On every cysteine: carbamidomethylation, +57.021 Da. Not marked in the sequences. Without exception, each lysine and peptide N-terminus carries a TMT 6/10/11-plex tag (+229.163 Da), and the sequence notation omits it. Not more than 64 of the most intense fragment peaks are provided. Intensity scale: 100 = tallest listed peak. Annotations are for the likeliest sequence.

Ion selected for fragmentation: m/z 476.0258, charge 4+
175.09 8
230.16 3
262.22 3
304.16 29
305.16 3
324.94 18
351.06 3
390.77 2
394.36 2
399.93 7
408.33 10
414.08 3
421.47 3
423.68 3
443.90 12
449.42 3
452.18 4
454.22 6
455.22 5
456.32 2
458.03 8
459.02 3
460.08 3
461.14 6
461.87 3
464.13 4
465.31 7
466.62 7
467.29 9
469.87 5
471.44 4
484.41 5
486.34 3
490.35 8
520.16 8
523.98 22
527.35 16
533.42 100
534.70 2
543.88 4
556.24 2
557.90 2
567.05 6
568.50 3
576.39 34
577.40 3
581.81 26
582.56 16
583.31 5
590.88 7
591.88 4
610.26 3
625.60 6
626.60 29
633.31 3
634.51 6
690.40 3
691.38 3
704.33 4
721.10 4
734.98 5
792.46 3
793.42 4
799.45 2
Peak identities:
175.09 y1
304.16 y2
408.33 b3^2 or y7-H2O^2
520.16 y4
533.42 b10^3
576.39 b11^3
633.31 y5
704.33 y6
Rank 1: KIDRPEAISEER (very strong)
Theoretical neutral mass: 1900.0784 Da
Mass error: -2.2 ppm
Bond coverage: 5 of 11
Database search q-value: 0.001
From protein: Small COPII coat GTPase SAR1B (Sar1b, Q5HZY2)
Observed mass: 1900.074 Da
Stretches of unproven order: K1-E6, S9-E10

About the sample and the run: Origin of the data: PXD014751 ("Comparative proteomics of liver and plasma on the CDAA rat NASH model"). Derived from Rattus norvegicus. Recorded for this sample: strain: Han Wistar (RjHan:WI); time: 12 weeks on diet; diet: CDAA and CSAA animals mixed in one TMT plex. Proteolysis was carried out with trypsin. For these measurements the instrument was Orbitrap Fusion Lumos and fragmentation was done by CID. Fragments were measured at unit resolution, so match them within 0.5 m/z.